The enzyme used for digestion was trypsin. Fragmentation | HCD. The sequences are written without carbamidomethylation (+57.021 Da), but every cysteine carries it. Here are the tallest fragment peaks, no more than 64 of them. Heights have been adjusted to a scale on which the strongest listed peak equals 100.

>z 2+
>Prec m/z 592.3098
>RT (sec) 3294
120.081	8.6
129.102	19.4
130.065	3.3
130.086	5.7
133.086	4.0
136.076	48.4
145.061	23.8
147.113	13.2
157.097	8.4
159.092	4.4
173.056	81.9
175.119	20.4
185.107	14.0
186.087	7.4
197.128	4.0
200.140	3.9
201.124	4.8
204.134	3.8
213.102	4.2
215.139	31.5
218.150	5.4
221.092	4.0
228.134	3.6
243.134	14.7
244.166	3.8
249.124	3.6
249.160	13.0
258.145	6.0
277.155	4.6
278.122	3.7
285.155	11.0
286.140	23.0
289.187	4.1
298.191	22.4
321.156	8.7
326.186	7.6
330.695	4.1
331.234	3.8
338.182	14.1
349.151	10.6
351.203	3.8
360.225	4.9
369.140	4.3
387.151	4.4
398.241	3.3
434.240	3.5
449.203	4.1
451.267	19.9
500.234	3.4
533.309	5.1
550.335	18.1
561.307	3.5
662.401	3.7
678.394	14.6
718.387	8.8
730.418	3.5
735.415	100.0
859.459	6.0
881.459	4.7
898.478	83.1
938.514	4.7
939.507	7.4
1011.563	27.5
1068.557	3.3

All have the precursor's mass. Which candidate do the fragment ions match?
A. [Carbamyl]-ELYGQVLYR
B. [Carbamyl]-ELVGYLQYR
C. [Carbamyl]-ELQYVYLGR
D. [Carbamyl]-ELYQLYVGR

A, which is [Carbamyl]-ELYGQVLYR.

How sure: almost certain, 99%
Identified fragments:
immonium Y 136.076
a1 145.061
b1 173.056
y1 175.119
GQ internal 186.087
QV-CO internal 200.140
YG internal 221.092
QV internal 228.134
LY-CO internal 249.160
a2 258.145
LY internal 277.155
GQV internal 285.155
b2 286.140
y2-NH3 321.156
y2 338.182
YGQ internal 349.151
GQVL internal 398.241
y3-NH3 434.240
b3 449.203
y3 451.267
y4-NH3 533.309
y4 550.335
y5 678.394
y6-NH3 718.387
y6 735.415
y7-NH3 881.459
y7 898.478
y8 1011.563